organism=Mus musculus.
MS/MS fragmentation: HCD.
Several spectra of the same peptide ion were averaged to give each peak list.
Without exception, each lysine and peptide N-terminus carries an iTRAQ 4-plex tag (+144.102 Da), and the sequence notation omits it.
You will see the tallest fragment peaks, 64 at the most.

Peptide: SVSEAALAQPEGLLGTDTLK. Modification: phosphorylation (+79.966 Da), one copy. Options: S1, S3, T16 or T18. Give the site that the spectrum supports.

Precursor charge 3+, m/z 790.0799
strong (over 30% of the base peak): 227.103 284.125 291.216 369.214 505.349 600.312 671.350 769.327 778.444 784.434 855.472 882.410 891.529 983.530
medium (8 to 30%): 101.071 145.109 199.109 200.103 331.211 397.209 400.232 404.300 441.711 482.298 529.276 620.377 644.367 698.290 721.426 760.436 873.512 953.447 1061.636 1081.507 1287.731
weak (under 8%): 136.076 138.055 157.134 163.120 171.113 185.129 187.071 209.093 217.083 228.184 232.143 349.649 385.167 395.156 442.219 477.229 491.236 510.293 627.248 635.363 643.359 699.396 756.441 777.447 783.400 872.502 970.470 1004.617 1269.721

The evidence from b1 at 232.143 and b2 at 331.211 fits S3 and not S1. ion(s): b6 at 769.327, y6 at 778.444 and y7 at 891.529 | fits: S3 | does not fit: T16. Putting the modification on S3 matches b6 at 769.327, y6 at 778.444 and y7 at 891.529; putting it on T18 does not. The peptide is SVS[+79.9663]EAALAQPEGLLGTDTLK, with the modification on S3.

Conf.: 0.99
Peak annotations: y6 at 778.444, int. PEG at 284.125, b6 at 769.327, b6-98 at 671.350, y1 at 291.216, y7 at 891.529, y3 at 505.349, b9-98 at 983.530, int. PE at 227.103, b7 at 882.410, b8-98 at 855.472, b5-98 at 600.312, int. PE-28 at 199.109, y11 at 1287.731, int. PEGL at 397.209, b9 at 1081.507, b5 at 698.290, b4-98 at 529.276, b8 at 953.447, y2 at 404.300, y5 at 721.426, y4 at 620.377, y9 at 1061.636, y6-18 at 760.436, int. AQ at 200.103, b3-98 at 400.232, y11^2+ at 644.367, b2 at 331.211, y7-18 at 873.512, imm. Q at 101.071, intact tag at 145.109, int. PEGLL at 510.293, b4 at 627.248, int. PE-18 at 209.093, int. AL at 185.129, int. EG at 187.071, y12-18^2+ at 699.396, int. AL-28 at 157.134, y11-18 at 1269.721, y8 at 1004.617, y11-18^2+ at 635.363, b1 at 232.143, int. TD at 217.083, int. GL at 171.113